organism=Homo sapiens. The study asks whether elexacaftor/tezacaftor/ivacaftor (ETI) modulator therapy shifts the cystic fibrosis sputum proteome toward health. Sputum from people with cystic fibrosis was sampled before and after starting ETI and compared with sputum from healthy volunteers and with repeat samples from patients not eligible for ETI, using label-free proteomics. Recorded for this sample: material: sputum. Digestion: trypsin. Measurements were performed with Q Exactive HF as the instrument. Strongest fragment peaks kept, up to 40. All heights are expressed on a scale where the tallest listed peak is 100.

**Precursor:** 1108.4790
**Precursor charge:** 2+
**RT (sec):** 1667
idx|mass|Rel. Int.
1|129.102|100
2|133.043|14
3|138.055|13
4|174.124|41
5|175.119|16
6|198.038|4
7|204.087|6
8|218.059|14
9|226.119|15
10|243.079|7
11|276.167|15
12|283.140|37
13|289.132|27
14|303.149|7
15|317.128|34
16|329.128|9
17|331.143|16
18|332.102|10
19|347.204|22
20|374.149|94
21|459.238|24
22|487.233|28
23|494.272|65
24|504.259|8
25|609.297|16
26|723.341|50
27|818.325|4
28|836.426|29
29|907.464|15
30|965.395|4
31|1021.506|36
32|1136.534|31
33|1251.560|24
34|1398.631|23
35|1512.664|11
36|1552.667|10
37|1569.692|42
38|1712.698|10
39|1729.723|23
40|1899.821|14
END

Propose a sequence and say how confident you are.
[Carbamidomethyl]-VC[Carbamidomethyl]GLC[Carbamidomethyl]GNFDDNAINDFATR
Reliability: fairly confident

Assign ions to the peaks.
y(1) 175.119 | y(2) 276.167 | y(3) 347.204 | y(4) 494.272 | y(5) 609.297 | y(6) 723.341 | y(7) 836.426 | y(8) 907.464 | y(9) 1021.506 | y(10) 1136.534 | y(11) 1251.560 | y(12) 1398.631 | y(13) 1512.664 | y(14) 1569.692 | y(15) 1729.723 | y(17) 1899.821 | b(2) 317.128 | b(3) 374.149 | b(4) 487.233 | b(7) 818.325 | b(8) 965.395 | y(14)-NH3 1552.667 | y(15)-NH3 1712.698 | a(1) 129.102 | a(2) 289.132 | a(4) 459.238 | int C[Carbamidomethyl]G 218.059 | int C[Carbamidomethyl]GL 331.143 | int C[Carbamidomethyl]GN 332.102 | imm. C(cam) 133.043

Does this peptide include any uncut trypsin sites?
Count: 0.

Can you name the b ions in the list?
b2, b3, b4, b7 and b8.

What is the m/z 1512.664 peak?
m/z 1512.664 is y(13): the last 13 residues (NFDDNAINDFATR), charge 1+.